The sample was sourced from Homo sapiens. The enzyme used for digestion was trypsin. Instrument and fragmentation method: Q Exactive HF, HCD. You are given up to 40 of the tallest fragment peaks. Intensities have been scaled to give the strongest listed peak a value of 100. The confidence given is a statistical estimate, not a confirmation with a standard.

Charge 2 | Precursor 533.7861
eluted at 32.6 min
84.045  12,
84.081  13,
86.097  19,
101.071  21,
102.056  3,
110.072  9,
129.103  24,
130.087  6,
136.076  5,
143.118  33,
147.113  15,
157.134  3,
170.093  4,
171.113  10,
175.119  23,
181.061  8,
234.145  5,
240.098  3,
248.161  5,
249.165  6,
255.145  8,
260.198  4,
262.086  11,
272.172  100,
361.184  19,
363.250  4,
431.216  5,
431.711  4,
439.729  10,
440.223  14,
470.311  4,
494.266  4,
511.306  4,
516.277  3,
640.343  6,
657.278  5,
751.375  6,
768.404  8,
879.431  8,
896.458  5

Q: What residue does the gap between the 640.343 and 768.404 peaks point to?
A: Spacing 128.061 -> glutamine (Q), residue mass 128.059.

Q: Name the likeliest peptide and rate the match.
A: GLQQENHLK - high

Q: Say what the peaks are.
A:
mz,ion
84.045,imm(E-18)
84.081,imm(K-17)
86.097,imm(L/I)
101.071,imm(Q)
102.056,imm(E)
110.072,imm(H)
129.103,y1-18
130.087,y1-17
143.118,a2
147.113,y1
171.113,b2
260.198,y2
439.729,y7-18^2
440.223,y7-17^2
511.306,y4
640.343,y5
751.375,y6-17
768.404,y6
879.431,y7-17
896.458,y7

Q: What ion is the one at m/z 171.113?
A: That's b2 at m/z 171.113, in other words the first 2 residues (GL), charge 1+.